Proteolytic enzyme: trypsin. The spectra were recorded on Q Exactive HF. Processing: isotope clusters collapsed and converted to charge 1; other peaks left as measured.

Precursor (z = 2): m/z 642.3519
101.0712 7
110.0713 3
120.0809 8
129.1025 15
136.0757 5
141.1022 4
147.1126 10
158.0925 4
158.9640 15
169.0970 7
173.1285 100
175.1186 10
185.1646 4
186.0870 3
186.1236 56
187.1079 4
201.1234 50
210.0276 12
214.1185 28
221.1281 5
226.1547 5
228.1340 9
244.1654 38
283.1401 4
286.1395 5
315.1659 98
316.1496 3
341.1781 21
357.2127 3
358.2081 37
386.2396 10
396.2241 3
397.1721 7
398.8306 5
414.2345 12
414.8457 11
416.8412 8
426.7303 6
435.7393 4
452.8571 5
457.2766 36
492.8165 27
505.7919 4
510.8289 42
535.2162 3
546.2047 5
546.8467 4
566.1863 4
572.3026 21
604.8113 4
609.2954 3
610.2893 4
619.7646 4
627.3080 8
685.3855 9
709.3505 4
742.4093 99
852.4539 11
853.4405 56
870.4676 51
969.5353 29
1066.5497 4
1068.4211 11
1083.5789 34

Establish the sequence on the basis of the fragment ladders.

At charge 2+, a precursor m/z of 642.3519 gives a neutral mass of 1282.689 Da.

The y ladder begins at 19.018 (water plus a proton) and is read from the C-terminus:
y1 147.1126: +128.0948 = K
y2 244.1654: +97.0528 = P
y3 358.2081: +114.0427 = N
y4 457.2766: +99.0685 = V
y5 572.3026: +115.0260 = D
y6 685.3855: +113.0829 = L/I
y7 742.4093: +57.0238 = G
y8 870.4676: +128.0583 = Q
y9 969.5353: +99.0677 = V
y10 1083.5789: +114.0436 = N
Last y ion to whole peptide (MH+): 200.12 = a gap (could be L/I + S, or T + V, in either order)

b ions: N-terminus first, starting mass one proton (1.007):
b2 201.1234: +200.1161 = a gap (could be L/I + S, or T + V, in either order)
b3 315.1659: +114.0425 = N
b4 414.2345: +99.0686 = V

Reading, N- to C-terminus: [200.1161 Da]NVQGLDVNPK (unresolved stretches are given as masses). Read L as L or I.

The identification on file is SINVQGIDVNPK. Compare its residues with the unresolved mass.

200.1161: SI, 200.116 by calculation
Whole peptide: calculated 1282.688 Da, measured 1282.689.

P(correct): 99%
Fragment assignments:
  173.1285 a2
  742.4093 y7
  315.1659 b3
  186.1236 internal NV-CO
  853.4405 y8-NH3
  870.4676 y8
  201.1234 b2
  244.1654 y2
  358.2081 y3
  457.2766 y4
  1083.5789 y10
  969.5353 y9
  214.1185 internal NV
  572.3026 y5
  341.1781 y3-NH3
  129.1025 y1-H2O
  414.2345 b4
  852.4539 y8-H2O
  147.1126 y1
  386.2396 a4
  228.1340 internal IN
  685.3855 y6
  101.0712 immonium Q
  426.7303 y8-H2O^2+
  226.1547 y2-H2O
  286.1395 internal GID
  158.0925 internal QG-CO
  1066.5497 y10-NH3
  435.7393 y8^2+
  186.0870 internal QG
  396.2241 b4-H2O